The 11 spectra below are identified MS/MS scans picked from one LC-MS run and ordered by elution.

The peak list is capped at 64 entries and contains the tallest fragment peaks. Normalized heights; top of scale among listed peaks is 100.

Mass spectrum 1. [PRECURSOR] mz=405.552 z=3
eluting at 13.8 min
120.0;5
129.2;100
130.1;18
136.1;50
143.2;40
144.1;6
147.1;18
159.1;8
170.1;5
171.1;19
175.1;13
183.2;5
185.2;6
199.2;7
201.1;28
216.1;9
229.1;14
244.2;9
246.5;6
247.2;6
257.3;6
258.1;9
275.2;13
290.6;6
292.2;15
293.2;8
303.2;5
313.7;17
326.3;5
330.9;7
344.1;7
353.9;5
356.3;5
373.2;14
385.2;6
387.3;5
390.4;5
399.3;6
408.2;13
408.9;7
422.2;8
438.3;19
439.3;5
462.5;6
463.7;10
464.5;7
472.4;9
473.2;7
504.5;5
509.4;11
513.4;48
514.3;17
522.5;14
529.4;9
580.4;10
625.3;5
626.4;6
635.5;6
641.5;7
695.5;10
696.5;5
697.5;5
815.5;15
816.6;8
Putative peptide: YKDLDAAYKK (99%)
Formula: C56H87N13O17; Matched intensity: 35%; Precursor neutral mass: 1213.634 Da; Residues the ladder does not order: Y1-K2, D3-L4
Peak identities: [(129.2, "y_1-H2O+"), (136.1, "Y immonium"), (147.1, "y_1+"), (258.1, "y_2-NH3+"), (275.2, "y_2+"), (292.2, "b_2+"), (353.9, "b_6++"), (438.3, "y_3+"), (439.3, "y_3+ M+1"), (509.4, "y_4+"), (580.4, "y_5+"), (635.5, "b_5+"), (695.5, "y_6+"), (696.5, "y_6+ M+1")]

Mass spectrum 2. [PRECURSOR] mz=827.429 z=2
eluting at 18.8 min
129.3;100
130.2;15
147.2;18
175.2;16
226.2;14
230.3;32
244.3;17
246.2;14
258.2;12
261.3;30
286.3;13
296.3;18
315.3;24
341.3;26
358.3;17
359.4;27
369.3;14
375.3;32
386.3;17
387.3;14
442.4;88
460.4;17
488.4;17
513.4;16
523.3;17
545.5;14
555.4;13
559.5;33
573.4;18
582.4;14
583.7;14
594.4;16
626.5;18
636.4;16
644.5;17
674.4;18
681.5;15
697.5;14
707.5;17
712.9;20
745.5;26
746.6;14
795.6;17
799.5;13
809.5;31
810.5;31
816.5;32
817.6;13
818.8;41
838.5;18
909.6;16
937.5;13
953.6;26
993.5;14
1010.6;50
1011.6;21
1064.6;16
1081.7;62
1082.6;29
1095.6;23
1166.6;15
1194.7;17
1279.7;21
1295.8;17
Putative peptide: TKETIAGHAADALNNK (99%)
Formula: C69H116N22O25; Matched intensity: 70%; Precursor neutral mass: 1652.843 Da; Residues the ladder does not order: T1-K2
Peak identities: [(129.3, "y_1-H2O+"), (147.2, "y_1+"), (230.3, "b_2+"), (244.3, "y_2-NH3+"), (261.3, "y_2+"), (341.3, "b_3-H2O+"), (358.3, "y_3-NH3+"), (359.4, "b_3+"), (375.3, "y_3+"), (442.4, "b_4-H2O+"), (460.4, "b_4+"), (488.4, "y_4+"), (545.5, "a_5+"), (555.4, "b_5-H2O+"), (559.5, "y_5+"), (573.4, "b_5+"), (626.5, "b_6-H2O+"), (644.5, "b_6+"), (674.4, "y_6+"), (745.5, "y_7+"), (746.6, "y_7+ M+1"), (799.5, "y_8-NH3+"), (816.5, "y_8+"), (817.6, "y_8+ M+1"), (818.8, "p-H2O++"), (838.5, "b_8+"), (909.6, "b_9+"), (953.6, "y_9+"), (1010.6, "y_10+"), (1011.6, "y_10+ M+1"), (1064.6, "y_11-NH3+"), (1081.7, "y_11+"), (1082.6, "y_11+ M+1"), (1095.6, "b_11+"), (1166.6, "b_12+"), (1194.7, "y_12+"), (1279.7, "b_13+"), (1295.8, "y_13+")]

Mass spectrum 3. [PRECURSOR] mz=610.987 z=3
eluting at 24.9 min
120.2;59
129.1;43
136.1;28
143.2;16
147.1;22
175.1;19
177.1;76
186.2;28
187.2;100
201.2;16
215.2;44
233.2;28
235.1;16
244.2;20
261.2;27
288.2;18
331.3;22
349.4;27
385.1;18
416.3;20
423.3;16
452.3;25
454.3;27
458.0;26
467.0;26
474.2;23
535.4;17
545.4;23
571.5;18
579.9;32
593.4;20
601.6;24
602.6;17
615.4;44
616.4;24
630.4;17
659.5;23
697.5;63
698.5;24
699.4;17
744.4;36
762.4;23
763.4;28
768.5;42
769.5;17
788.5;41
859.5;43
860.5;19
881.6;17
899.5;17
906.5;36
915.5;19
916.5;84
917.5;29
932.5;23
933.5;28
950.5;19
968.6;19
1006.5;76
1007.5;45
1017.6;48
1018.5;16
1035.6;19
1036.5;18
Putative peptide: HGTGVYFTSIAPNKNPK (99%)
Formula: C83H127N23O24; Matched intensity: 37%; Precursor neutral mass: 1829.939 Da; Residues the ladder does not order: H1-V5, P12-N15
Peak identities: [(120.2, "F immonium"), (129.1, "y_1-H2O+"), (136.1, "Y immonium"), (147.1, "y_1+"), (177.1, "b_4++ or b_2-H2O+"), (244.2, "y_2+"), (349.4, "y_6++"), (385.1, "y_7++"), (423.3, "b_8-H2O++"), (452.3, "b_5+"), (467.0, "b_9-H2O++"), (535.4, "y_10++"), (615.4, "b_6+"), (697.5, "y_6+"), (698.5, "y_6+ M+1"), (744.4, "b_7-H2O+"), (762.4, "b_7+"), (768.5, "y_7+"), (769.5, "y_7+ M+1"), (881.6, "y_8+"), (932.5, "b_9-H2O+"), (950.5, "b_9+"), (968.6, "y_9+")]

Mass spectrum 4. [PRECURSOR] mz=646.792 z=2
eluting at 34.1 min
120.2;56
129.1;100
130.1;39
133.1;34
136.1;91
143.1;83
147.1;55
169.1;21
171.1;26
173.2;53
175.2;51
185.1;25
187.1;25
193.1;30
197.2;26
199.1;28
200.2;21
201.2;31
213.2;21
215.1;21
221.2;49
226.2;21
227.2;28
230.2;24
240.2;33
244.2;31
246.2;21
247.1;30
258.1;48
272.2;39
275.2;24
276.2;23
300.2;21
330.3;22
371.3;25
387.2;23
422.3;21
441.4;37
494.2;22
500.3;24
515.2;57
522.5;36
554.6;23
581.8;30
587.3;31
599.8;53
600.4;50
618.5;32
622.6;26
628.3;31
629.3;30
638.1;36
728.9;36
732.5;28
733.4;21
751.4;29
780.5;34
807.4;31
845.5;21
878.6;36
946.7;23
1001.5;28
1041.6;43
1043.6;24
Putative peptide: QYSYEEAFQK (99%)
Formula: C59H81N13O20; Matched intensity: 21%; Precursor neutral mass: 1291.569 Da; Residues the ladder does not order: Q1-Y2, S3-Y4, E6-A7, F8-Q9
Peak identities: [(120.2, "F immonium"), (129.1, "y_1-H2O+"), (136.1, "Y immonium"), (147.1, "y_1+"), (275.2, "y_2+ or b_2-NH3+"), (422.3, "y_3+"), (622.6, "y_5+"), (638.1, "p-H2O++"), (751.4, "y_6+"), (1001.5, "y_8+")]

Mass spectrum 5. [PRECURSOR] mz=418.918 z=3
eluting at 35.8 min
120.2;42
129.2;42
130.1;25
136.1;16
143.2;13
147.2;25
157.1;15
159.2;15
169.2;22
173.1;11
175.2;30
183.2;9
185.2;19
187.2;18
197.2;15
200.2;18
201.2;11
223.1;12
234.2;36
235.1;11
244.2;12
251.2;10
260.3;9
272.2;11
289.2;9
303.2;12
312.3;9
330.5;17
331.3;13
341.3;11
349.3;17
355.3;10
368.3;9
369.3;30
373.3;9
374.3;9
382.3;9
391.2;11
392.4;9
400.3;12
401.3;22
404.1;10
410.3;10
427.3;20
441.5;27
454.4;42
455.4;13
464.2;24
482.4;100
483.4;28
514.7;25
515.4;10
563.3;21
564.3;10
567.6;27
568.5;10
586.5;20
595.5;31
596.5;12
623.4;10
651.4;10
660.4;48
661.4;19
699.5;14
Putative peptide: RIVLLPVDDSK (99%)
Formula: C56H99N15O17; Matched intensity: 42%; Precursor neutral mass: 1253.732 Da; Residues the ladder does not order: R1-V3
Peak identities: [(129.2, "a_1+ or y_1-H2O+"), (147.2, "y_1+"), (175.2, "y_3++"), (185.2, "b_3++"), (234.2, "y_2+"), (341.3, "a_3+"), (349.3, "y_3+"), (369.3, "b_3+"), (464.2, "y_4+"), (482.4, "b_4+"), (483.4, "b_4+ M+1"), (563.3, "y_5+"), (564.3, "y_5+ M+1"), (595.5, "b_5+"), (596.5, "b_5+ M+1"), (660.4, "y_6+"), (661.4, "y_6+ M+1")]

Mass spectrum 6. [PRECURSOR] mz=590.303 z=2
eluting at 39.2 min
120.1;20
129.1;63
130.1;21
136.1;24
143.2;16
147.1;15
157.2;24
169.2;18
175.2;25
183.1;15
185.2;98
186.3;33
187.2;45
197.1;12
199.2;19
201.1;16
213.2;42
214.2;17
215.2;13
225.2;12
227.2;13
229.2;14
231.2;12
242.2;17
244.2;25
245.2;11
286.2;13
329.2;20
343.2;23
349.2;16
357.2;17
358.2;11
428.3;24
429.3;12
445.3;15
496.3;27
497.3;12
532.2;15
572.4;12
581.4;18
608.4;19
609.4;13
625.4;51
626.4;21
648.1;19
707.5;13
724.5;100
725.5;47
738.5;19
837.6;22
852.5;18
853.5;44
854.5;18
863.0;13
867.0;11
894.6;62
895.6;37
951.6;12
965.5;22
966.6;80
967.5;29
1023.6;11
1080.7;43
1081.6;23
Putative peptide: VGEGIVEFSSR (99%)
Formula: C51H82N14O18; Matched intensity: 45%; Precursor neutral mass: 1178.591 Da; Residues the ladder does not order: none
Peak identities: [(120.1, "F immonium"), (129.1, "a_2+"), (157.2, "b_2+"), (175.2, "y_1+"), (244.2, "y_2-H2O+"), (286.2, "b_3+"), (343.2, "b_4+"), (349.2, "y_3+"), (428.3, "a_5+"), (496.3, "y_4+"), (581.4, "p-H2O++"), (608.4, "y_5-NH3+"), (625.4, "y_5+"), (626.4, "y_5+ M+1"), (707.5, "y_6-NH3+"), (724.5, "y_6+"), (725.5, "y_6+ M+1"), (837.6, "y_7+"), (894.6, "y_8+"), (895.6, "y_8+ M+1"), (1023.6, "y_9+"), (1080.7, "y_10+"), (1081.6, "y_10+ M+1")]

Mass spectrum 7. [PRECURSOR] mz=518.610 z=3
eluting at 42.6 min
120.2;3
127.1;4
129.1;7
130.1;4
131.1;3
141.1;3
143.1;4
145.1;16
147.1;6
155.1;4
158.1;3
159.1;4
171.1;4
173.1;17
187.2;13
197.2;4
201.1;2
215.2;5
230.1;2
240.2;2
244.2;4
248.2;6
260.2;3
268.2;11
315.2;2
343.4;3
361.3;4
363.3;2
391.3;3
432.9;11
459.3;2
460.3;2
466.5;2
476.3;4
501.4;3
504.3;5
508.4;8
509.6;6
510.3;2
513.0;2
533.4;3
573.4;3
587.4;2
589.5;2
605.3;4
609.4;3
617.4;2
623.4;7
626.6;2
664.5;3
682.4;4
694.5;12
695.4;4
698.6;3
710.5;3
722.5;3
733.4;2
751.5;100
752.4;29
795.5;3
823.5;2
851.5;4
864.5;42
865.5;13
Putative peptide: GTGSGELEIHLAEIK (90%)
Formula: C67H112N18O24; Matched intensity: 6%; Precursor neutral mass: 1552.808 Da; Residues the ladder does not order: G1-T2, G3-E6, L7-E8, A12-E13
Peak identities: [(147.1, "y_1+"), (159.1, "b_2+"), (260.2, "y_2+"), (460.3, "y_4+"), (533.4, "y_9++"), (573.4, "y_5+"), (710.5, "y_6+"), (823.5, "y_7+")]

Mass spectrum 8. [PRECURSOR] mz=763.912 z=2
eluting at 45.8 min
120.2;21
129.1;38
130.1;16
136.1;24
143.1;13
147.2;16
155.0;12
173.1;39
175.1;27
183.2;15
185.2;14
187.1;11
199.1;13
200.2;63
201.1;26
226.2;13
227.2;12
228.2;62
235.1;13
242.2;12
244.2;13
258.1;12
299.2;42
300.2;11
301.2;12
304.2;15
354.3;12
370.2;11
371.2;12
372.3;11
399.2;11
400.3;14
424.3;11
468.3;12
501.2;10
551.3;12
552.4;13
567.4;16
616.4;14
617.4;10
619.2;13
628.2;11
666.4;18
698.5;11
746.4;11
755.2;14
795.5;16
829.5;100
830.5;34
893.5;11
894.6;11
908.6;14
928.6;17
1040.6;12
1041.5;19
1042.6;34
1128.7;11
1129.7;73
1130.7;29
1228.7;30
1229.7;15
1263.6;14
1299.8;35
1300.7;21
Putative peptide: NIAVSNVPLSVEER (99%)
Formula: C65H111N19O23; Matched intensity: 52%; Precursor neutral mass: 1525.809 Da; Residues the ladder does not order: N1-I2, S10-E12
Peak identities: [(175.1, "y_1+"), (200.2, "a_2+"), (228.2, "b_2+"), (299.2, "b_3+"), (304.2, "y_2+"), (468.3, "b_5-NH3+"), (619.2, "y_5+"), (698.5, "b_7+"), (755.2, "p-H2O++"), (795.5, "b_8+"), (829.5, "y_7+"), (830.5, "y_7+ M+1"), (908.6, "b_9+"), (928.6, "y_8+"), (1042.6, "y_9+"), (1129.7, "y_10+"), (1130.7, "y_10+ M+1"), (1228.7, "y_11+"), (1229.7, "y_11+ M+1"), (1299.8, "y_12+"), (1300.7, "y_12+ M+1")]

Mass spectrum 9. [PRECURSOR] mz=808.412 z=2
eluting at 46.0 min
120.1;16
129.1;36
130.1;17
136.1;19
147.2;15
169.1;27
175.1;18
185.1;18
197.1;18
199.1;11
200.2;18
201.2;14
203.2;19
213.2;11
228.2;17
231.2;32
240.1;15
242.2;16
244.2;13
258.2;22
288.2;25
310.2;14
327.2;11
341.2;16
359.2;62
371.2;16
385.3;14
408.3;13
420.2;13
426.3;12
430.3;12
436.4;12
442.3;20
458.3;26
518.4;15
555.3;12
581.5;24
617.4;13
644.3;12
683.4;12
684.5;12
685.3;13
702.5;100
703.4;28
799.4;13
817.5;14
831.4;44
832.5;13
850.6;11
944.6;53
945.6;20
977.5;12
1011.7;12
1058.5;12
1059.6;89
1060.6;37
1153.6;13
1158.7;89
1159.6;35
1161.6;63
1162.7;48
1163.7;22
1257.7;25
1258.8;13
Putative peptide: TEQVVDLEPSTELR (99%)
Formula: C68H114N18O27; Matched intensity: 55%; Precursor neutral mass: 1614.809 Da; Residues the ladder does not order: T1-E2, T11-E12
Peak identities: [(175.1, "y_1+"), (203.2, "a_2+"), (213.2, "b_2-H2O+"), (231.2, "b_2+"), (288.2, "y_2+"), (341.2, "b_3-H2O+"), (359.2, "b_3+"), (430.3, "a_4+"), (458.3, "b_4+"), (518.4, "y_4+"), (644.3, "a_6+"), (684.5, "y_6-H2O+ or y_12-H2O++"), (702.5, "y_6+"), (703.4, "y_6+ M+1"), (799.4, "p-H2O++"), (831.4, "y_7+"), (832.5, "y_7+ M+1"), (944.6, "y_8+"), (945.6, "y_8+ M+1"), (1011.7, "b_9+"), (1059.6, "y_9+"), (1060.6, "y_9+ M+1"), (1158.7, "y_10+"), (1159.6, "y_10+ M+1"), (1257.7, "y_11+"), (1258.8, "y_11+ M+1")]

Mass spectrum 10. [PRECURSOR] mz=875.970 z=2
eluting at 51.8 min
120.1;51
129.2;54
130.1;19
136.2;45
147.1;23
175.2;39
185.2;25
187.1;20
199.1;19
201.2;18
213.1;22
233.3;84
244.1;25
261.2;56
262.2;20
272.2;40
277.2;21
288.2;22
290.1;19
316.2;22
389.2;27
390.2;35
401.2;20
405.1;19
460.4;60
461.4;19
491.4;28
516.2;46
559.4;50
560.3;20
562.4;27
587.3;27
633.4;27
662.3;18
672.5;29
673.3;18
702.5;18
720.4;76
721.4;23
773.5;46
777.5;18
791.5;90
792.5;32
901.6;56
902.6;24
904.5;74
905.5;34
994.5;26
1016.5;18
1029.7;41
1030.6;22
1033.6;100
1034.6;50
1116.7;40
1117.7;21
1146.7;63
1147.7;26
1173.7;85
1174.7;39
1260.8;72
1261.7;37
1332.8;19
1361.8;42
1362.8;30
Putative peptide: IFETSGSQQTLVATLR (99%)
Formula: C76H127N21O26; Matched intensity: 44%; Precursor neutral mass: 1749.925 Da; Residues the ladder does not order: I1-F2
Peak identities: [(120.1, "F immonium"), (175.2, "y_1+"), (233.3, "a_2+"), (261.2, "b_2+"), (288.2, "y_2+"), (389.2, "y_3+"), (390.2, "b_3+"), (460.4, "y_4+"), (461.4, "y_4+ M+1"), (491.4, "b_4+"), (559.4, "y_5+"), (672.5, "y_6+"), (773.5, "y_7+"), (901.6, "y_8+"), (902.6, "y_8+ M+1"), (1029.7, "y_9+"), (1030.6, "y_9+ M+1"), (1116.7, "y_10+"), (1117.7, "y_10+ M+1"), (1173.7, "y_11+"), (1174.7, "y_11+ M+1"), (1260.8, "y_12+"), (1261.7, "y_12+ M+1"), (1361.8, "y_13+")]

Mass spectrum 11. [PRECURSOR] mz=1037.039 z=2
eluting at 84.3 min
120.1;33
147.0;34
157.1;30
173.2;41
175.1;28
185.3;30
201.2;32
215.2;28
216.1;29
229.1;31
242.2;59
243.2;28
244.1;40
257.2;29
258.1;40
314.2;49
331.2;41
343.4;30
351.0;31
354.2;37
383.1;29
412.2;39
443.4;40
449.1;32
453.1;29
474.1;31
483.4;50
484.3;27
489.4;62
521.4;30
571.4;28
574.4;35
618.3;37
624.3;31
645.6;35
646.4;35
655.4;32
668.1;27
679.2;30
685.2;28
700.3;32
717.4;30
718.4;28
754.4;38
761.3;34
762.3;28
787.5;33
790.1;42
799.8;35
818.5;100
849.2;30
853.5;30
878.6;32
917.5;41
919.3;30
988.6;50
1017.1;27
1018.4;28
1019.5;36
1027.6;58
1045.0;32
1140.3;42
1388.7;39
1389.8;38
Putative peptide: SLLQNEGDDLAVTVETLQK (99%)
Formula: C88H149N23O34; Matched intensity: 25%; Precursor neutral mass: 2072.063 Da; Residues the ladder does not order: S1-L2, Q4-E6, G7-L10, T16-Q18
Peak identities: [(147.0, "y_1+"), (173.2, "a_2+"), (201.2, "b_2+"), (257.2, "y_2-H2O+"), (314.2, "b_3+"), (489.4, "y_4+"), (618.3, "y_5+"), (717.4, "y_6+"), (818.5, "y_7+"), (917.5, "y_8+"), (988.6, "y_9+"), (1388.7, "y_13+"), (1389.8, "y_13+ M+1")]

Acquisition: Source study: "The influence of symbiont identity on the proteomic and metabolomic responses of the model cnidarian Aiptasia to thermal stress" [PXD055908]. Organism(s): Exaiptasia diaphana. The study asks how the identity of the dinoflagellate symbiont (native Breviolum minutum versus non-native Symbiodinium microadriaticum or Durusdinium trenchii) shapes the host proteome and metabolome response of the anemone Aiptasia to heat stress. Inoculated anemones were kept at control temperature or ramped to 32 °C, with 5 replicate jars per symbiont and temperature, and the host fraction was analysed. The protease here was trypsin. The instrument in this experiment was Orbitrap Fusion Lumos; ions were fragmented by HCD. The fragment scans are low resolution (about ±0.5 m/z).